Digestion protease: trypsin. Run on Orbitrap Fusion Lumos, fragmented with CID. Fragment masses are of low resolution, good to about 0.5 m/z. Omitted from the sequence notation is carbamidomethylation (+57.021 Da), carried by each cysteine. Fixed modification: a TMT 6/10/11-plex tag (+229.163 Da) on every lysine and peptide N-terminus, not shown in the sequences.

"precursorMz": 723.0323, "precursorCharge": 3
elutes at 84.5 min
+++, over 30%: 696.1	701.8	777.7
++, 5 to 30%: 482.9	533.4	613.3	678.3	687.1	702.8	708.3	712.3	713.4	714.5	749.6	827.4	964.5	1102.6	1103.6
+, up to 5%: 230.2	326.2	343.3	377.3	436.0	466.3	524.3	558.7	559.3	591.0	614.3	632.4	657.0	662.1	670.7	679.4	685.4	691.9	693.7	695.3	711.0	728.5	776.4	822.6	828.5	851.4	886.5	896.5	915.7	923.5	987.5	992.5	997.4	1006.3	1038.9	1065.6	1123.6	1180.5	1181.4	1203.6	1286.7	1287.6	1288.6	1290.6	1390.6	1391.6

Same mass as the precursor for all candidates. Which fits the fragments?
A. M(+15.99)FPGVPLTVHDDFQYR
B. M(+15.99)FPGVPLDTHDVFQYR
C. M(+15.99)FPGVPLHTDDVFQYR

Answer B: M(+15.99)FPGVPLDTHDVFQYR. Matches among the b and y ions: 16 for A, 25 for B and 19 for C.

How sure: 0.99
Fragment ions:
466.3	y3
482.9	y7^2
524.3	b2
533.4	y8^2
591.0	y9^2
613.3	y4
614.3	y4+i
678.3	b4
687.1	y11-H2O^2
696.1	y11^2
712.3	y5
777.7	b12^2
827.4	y6
828.5	y6+i
964.5	y7
1065.6	y8
1102.6	b8
1103.6	b8+i
1180.5	y9
1181.4	y9+i
1203.6	b9
1390.6	y11
1391.6	y11+i